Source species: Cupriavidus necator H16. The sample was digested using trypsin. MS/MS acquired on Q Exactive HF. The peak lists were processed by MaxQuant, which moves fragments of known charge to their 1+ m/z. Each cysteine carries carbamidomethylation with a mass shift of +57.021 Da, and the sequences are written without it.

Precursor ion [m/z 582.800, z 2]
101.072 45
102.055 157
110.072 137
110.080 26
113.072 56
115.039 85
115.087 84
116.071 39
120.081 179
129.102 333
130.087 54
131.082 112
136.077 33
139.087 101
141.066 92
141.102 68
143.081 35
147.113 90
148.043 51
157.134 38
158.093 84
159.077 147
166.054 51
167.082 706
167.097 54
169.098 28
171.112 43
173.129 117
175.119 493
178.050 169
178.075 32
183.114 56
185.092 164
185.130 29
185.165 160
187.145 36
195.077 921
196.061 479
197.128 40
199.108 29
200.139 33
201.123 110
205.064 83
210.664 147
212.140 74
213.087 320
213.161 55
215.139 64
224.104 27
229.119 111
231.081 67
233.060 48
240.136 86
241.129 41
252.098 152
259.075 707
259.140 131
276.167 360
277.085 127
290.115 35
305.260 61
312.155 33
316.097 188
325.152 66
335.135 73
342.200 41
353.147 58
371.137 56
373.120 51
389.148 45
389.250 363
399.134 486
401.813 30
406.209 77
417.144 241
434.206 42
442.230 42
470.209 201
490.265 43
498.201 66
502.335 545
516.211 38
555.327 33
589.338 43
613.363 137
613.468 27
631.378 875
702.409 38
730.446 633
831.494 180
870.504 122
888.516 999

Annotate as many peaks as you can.
m/z 175.119: y1
m/z 276.167: y2
m/z 389.250: y3
m/z 502.335: y4
m/z 631.378: y5
m/z 730.446: y6
m/z 831.494: y7
m/z 888.516: y8
m/z 277.085: b2
m/z 158.093: y1-17
m/z 259.140: y2-17
m/z 613.363: y5-18
m/z 870.504: y8-18
m/z 213.087: b2-64
m/z 259.075: b2-18
m/z 316.097: b3-18
m/z 417.144: b4-18
m/z 516.211: b5-18
m/z 102.055: a1
m/z 131.082: int GT-28
m/z 141.066: int GT-18
m/z 159.077: int GT
m/z 173.129: int TV-28
m/z 183.114: int TV-18
m/z 187.145: int LT-28
m/z 197.128: int LT-18
m/z 201.123: int TV
m/z 205.064: int M[Oxidation]G
m/z 215.139: int LT
m/z 229.119: int VE
m/z 342.200: int VEL

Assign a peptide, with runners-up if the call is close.
EM[Oxidation]GTVELLTR (very high)

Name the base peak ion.
m/z 888.516 is identified as y8, representing the last 8 residues (GTVELLTR), charge 1+.

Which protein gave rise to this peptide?
RNA polymerase sigma factor RpoD (rpoD, A0AAE5ZF55), residues 334 to 343; the same sequence is also encoded elsewhere (other genes: 1).